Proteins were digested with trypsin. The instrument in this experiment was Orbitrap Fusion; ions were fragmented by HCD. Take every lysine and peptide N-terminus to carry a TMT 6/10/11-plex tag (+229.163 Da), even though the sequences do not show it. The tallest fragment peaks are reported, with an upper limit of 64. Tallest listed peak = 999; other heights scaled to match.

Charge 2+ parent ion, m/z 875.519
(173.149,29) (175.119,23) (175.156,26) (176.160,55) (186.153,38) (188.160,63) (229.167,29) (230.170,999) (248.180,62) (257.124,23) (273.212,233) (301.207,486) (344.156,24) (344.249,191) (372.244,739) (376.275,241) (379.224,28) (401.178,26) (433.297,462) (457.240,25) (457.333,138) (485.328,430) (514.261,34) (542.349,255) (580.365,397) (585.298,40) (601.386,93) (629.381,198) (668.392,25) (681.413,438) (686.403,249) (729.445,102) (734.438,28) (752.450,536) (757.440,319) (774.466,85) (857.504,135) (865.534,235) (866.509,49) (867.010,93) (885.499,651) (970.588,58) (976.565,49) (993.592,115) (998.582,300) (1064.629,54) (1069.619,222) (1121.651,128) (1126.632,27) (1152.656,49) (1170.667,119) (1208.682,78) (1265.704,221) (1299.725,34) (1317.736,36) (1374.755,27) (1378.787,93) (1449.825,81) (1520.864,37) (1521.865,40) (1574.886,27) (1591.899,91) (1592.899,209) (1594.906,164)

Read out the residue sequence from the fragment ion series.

A precursor at m/z 875.519 with charge 2+ means a neutral mass of 1749.023 Da.

y ions read from the C-terminal end; the starting point is water plus a proton (19.018):
y1 376.275: +357.257 = K(+229.16)
y2 433.297: +57.022 = G
y3 580.365: +147.068 = F
y4 681.413: +101.048 = T
y5 752.450: +71.037 = A
y6 865.534: +113.084 = L/I
y7 993.592: +128.058 = Q
y8 1064.629: +71.037 = A
y9 1121.651: +57.022 = G
y10 1208.682: +87.031 = S
y11 1265.704: +57.022 = G
y12 1378.787: +113.083 = L/I
y13 1449.825: +71.038 = A
Step from the final y ion to the whole peptide (MH+): 300.21 = A with the terminal +229.16

From the N-terminus, the b series, with one proton (1.007) as its origin:
b1 301.207: +300.200 = A with the terminal +229.16
b2 372.244: +71.037 = A
b3 485.328: +113.084 = L/I
b4 542.349: +57.021 = G
b5 629.381: +87.032 = S
b6 686.403: +57.022 = G
b7 757.440: +71.037 = A
b8 885.499: +128.059 = Q
b9 998.582: +113.083 = L/I
b10 1069.619: +71.037 = A
b11 1170.667: +101.048 = T
b12 1317.736: +147.069 = F
b13 1374.755: +57.019 = G
From the end of the b ladder to the whole peptide (MH+, less water): 357.27 = K(+229.16)

The peptide matched here is AALGSGAQIATFGK; its mass is calculated as 1749.019 Da. The steps do not tell L from I, so the letters chosen there are not shown by the ladders.

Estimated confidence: 0.99
Peak labels:
cleaved tag: 230.17
internal-GAQ: 257.12
a1: 273.21
b1: 301.21
internal-SGAQ: 344.16
a2: 344.25
b2: 372.24
y1: 376.28
y2: 433.30
a3: 457.33
b3: 485.33
b4: 542.35
y3: 580.37
a5: 601.39
b5: 629.38
b6-18: 668.39
y4: 681.41
b6: 686.40
a7: 729.45
y5-18: 734.44
y5: 752.45
b7: 757.44
a8: 857.50
y6: 865.53
parent-18(2+): 866.51
parent-17(2+): 867.01
b8: 885.50
a9: 970.59
y7-17: 976.57
y7: 993.59
b9: 998.58
y8: 1064.63
b10: 1069.62
y9: 1121.65
b11-18: 1152.66
b11: 1170.67
y10: 1208.68
y11: 1265.70
b12-18: 1299.73
b12: 1317.74
b13: 1374.76
y12: 1378.79
y13: 1449.83